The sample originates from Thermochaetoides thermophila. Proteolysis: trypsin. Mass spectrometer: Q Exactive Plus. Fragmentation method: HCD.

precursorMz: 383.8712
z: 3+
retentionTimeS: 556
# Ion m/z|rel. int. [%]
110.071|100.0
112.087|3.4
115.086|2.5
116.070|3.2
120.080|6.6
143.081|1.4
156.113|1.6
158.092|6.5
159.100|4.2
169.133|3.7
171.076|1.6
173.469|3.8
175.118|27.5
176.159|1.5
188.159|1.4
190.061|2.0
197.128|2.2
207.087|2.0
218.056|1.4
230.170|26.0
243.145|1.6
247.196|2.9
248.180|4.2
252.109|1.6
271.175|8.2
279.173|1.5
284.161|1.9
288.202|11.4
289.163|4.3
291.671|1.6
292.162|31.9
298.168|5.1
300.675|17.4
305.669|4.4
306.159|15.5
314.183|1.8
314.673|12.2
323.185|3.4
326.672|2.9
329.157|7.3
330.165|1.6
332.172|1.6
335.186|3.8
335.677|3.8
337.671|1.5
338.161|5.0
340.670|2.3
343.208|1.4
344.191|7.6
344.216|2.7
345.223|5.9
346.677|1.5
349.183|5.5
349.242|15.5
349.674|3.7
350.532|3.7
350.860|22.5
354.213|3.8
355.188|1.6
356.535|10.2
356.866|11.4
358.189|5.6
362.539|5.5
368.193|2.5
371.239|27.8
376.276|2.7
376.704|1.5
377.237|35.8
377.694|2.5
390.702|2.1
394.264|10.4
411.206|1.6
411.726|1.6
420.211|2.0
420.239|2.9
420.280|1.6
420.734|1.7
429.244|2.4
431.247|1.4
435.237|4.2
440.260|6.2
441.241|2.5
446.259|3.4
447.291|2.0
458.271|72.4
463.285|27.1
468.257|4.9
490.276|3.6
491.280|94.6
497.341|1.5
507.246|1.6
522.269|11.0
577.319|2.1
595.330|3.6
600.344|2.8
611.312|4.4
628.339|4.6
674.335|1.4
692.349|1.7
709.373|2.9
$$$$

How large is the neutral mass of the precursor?
Computed: 1148.592 Da. Method: (m/z − 1.00728) × 3.

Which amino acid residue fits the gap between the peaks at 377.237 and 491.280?
Difference 114.043, in line with asparagine (N) (residue mass 114.043).

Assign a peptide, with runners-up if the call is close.
(+229.16)-FNHSM(+15.99)IR, probability 0.99

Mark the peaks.
immonium H 110.07
immonium R-NH3 112.09
immonium F 120.08
y1-NH3 158.09
y1 175.12
intact tag 230.17
internal NH 252.11
y2-NH3 271.18
y2 288.20
y5-CH4SO(2+) 298.17
b3-H2O(2+) 305.67
b3-NH3(2+) 306.16
b3(2+) 314.67
y5(2+) 330.17
b4-H2O(2+) 349.18
a1 349.24
b4-NH3(2+) 349.67
b4(2+) 358.19
precursor-CH4SO(3+) 362.54
y3-CH4SO 371.24
b1 377.24
y3 435.24
y4-CH4SO 458.27
a2 463.29
b2 491.28
y4 522.27
y5-CH4SO 595.33
a3 600.34
b3-NH3 611.31
b3 628.34
y6-CH4SO 709.37

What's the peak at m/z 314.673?
For m/z 314.673, the assignment is b3(2+): the first 3 residues (FNH), charge 2+.

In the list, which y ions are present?
y1, y2, y3, y4 and y5.

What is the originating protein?
Lactoylglutathione lyase (CTHT_0043200, G0SAR3, Chaetomium thermophilum), residues 12 to 18.

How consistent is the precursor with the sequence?
By calculation the m/z is 383.8727, which means an error of -4.0 ppm.